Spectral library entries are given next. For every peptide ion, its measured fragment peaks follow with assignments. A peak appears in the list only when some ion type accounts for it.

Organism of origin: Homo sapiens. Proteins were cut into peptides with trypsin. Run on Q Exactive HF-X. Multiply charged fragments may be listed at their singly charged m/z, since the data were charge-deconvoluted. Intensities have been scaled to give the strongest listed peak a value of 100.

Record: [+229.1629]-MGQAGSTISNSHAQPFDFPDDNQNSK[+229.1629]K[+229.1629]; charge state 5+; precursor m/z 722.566
101.071 9 = immonium Q
110.071 35 = immonium H
120.081 44 = immonium F
230.171 93 = tag ion
360.156 21 = internal PFD
376.277 33 = y1
546.292 43 = b3
617.329 19 = b4
674.351 27 = b5
761.383 10 = b6
820.567 9 = y3
844.419 13 = b7-H2O
862.431 11 = b7
934.610 22 = y4
1062.669 13 = y5
1176.713 24 = y6
1291.739 29 = y7
1400.678 9 = b12
1406.768 31 = y8
1471.720 20 = b13
1503.820 100 = y9
1581.761 8 = b14-H2O
1599.777 29 = b14
1650.889 24 = y10
1765.917 13 = y11
1958.927 12 = b17
1992.020 10 = y13-H2O
2010.035 51 = y13
Conf.: firm

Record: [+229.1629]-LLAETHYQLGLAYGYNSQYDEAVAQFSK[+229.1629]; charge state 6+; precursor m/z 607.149
101.071 13 = immonium Q
102.055 7 = immonium E
110.072 47 = immonium H
120.081 61 = immonium F
136.076 100 = immonium Y
143.118 6 = internal LG-CO
171.113 6 = internal LG
193.098 9 = internal YG-CO
200.104 7 = internal AQ
201.088 4 = internal AE
202.083 4 = internal NS
216.099 3 = internal SQ
221.093 5 = internal YG
230.171 49 = tag ion
242.151 4 = internal QL
245.078 13 = internal DE
278.114 4 = internal YN
279.099 8 = internal YD
292.130 5 = internal YQ
316.115 14 = internal DEA
343.255 6 = b1
376.277 53 = y1
456.340 5 = b2
463.309 60 = y2
592.370 4 = y3-H2O
610.378 40 = y3
656.421 10 = b4
720.426 7 = y4-H2O
738.440 11 = y4
757.468 19 = b5
809.475 14 = y5
866.533 12 = a6
876.516 7 = b6-H2O
894.527 47 = b6
1029.598 7 = a7
1057.591 27 = b7
1157.655 10 = a8
1185.651 63 = b8
1270.740 6 = a9
1298.735 20 = b9
1355.757 73 = b10
1440.842 17 = a11
1468.841 25 = b11
1759.962 9 = b14
Conf.: firm